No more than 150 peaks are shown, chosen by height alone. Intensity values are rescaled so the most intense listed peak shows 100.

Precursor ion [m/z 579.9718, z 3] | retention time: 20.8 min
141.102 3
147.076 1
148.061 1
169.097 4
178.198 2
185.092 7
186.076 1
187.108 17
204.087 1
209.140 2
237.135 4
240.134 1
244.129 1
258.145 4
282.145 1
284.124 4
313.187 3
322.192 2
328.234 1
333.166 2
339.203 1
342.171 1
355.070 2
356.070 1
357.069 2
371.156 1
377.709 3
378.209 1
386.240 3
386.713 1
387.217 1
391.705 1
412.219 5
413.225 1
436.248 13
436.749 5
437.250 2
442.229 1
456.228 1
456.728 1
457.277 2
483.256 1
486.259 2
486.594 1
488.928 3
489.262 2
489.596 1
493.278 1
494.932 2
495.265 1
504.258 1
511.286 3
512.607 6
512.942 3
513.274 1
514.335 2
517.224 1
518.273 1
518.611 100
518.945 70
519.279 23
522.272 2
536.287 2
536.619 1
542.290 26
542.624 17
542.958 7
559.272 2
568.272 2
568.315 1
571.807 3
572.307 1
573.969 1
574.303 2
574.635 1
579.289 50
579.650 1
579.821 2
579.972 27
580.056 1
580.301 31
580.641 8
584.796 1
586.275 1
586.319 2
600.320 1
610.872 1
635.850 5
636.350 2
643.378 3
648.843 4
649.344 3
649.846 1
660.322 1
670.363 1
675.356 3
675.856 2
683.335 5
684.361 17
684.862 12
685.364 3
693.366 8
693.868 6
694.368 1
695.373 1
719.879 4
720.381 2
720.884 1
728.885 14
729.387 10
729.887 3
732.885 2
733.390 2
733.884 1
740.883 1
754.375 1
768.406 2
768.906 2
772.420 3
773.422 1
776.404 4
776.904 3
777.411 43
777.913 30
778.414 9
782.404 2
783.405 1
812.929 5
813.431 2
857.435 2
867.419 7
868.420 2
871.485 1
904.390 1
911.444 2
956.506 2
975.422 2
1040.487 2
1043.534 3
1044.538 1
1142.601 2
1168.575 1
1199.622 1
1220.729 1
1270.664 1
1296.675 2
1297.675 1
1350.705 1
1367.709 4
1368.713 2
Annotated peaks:
- 187.108: y2
- 258.145: y3
- 386.240: y4
- 514.335: y5
- 643.378: y6
- 322.192: y6²⁺
- 772.420: y7
- 386.713: y7²⁺
- 871.485: y8
- 436.248: y8²⁺
- 1043.534: y10
- 522.272: y10²⁺
- 1142.601: y11
- 571.807: y11²⁺
- 635.850: y12²⁺
- 693.366: y13²⁺
- 728.885: y14²⁺
- 486.259: y14³⁺
- 777.411: y15²⁺
- 518.611: y15³⁺
- 812.929: y16²⁺
- 542.290: y16³⁺
- 185.092: b2
- 282.145: b3
- 867.419: b9
- 740.883: b14²⁺
- 776.404: b15²⁺
- 169.097: y2-H2O
- 240.134: y3-H2O
- 313.187: y6-H2O²⁺
- 377.709: y7-H2O²⁺
- 1367.709: y13-H2O
- 684.361: y13-H2O²⁺
- 719.879: y14-H2O²⁺
- 768.406: y15-H2O²⁺
- 573.969: precursor-H2O³⁺
- 579.972: precursor³⁺
- 244.129: internal-DK
- 284.124: internal-PAD
- 328.234: internal-KKA
- 412.219: internal-PADK
- 457.277: internal-EKKA
- 511.286: internal-PADKV
- 378.209: y7-H2O²⁺ iso1
- 387.217: y7²⁺ iso1
- 413.225: internal-PADK iso1
- 436.749: y8²⁺ iso1
- 437.250: y8²⁺ iso2
- 486.594: y14³⁺ iso1
- 518.945: y15³⁺ iso1
- 519.279: y15³⁺ iso2
- 542.624: y16³⁺ iso1
- 542.958: y16³⁺ iso2
- 572.307: y11²⁺ iso1
- 574.303: precursor-H2O³⁺ iso1
- 574.635: precursor-H2O³⁺ iso2
- 580.301: precursor³⁺ iso1
- 580.641: precursor³⁺ iso2
- 636.350: y12²⁺ iso1
- 684.862: y13-H2O²⁺ iso1
- 685.364: y13-H2O²⁺ iso2
- 693.868: y13²⁺ iso1
- 694.368: y13²⁺ iso2
- 720.381: y14-H2O²⁺ iso1
- 720.884: y14-H2O²⁺ iso2
- 729.387: y14²⁺ iso1
- 729.887: y14²⁺ iso2
- 768.906: y15-H2O²⁺ iso1
- 773.422: y7 iso1
- 776.904: b15²⁺ iso1
- 777.913: y15²⁺ iso1
- 778.414: y15²⁺ iso2
- 813.431: y16²⁺ iso1
- 868.420: b9 iso1
- 1044.538: y10 iso1
- 1368.713: y13-H2O iso1
Peptide candidates: {"(+42.01)-AAPADKVGDVEEKKAPA": "99%"}
Mods: acetylation on the N-terminus
Formula: C75H124N20O27
Calculated mass: 1736.8945 Da
Error: -0.5 ppm
Intensity explained: 78%
Bond coverage: 14 of 16
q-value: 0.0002
Measured neutral mass: 1736.894 Da
Residues whose order the peaks leave open: G8-D9, P16-A17

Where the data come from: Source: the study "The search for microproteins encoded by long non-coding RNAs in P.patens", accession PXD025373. This one is from Physcomitrium patens. Experimental condition: material: gametophore; extract: endogenous peptides. Digestion: none; peptides measured without protease treatment. Precursors were fragmented using HCD; instrument: Q Exactive HF.